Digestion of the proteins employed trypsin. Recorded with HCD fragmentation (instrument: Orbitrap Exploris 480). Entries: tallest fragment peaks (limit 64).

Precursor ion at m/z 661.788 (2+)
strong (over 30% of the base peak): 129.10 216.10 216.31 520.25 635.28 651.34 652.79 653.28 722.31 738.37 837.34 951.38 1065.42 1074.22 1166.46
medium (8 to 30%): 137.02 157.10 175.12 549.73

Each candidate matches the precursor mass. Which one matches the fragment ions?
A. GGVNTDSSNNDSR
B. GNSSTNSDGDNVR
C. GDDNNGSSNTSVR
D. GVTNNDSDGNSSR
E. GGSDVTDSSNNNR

The answer is D. Ion types: b and y; matched: 1 for A, 1 for B, 1 for C, 9 for D and 1 for E.

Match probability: 0.99
Assignments: a2+ = 129.10; b2+ = 157.10; y1+ = 175.12; int TN = 216.10; y5+ = 520.25; y6+ = 635.28; p-H2O++ = 652.79; p-NH3++ = 653.28; y7+ = 722.31; y8+ = 837.34; y9+ = 951.38; y10+ = 1065.42; y11+ = 1166.46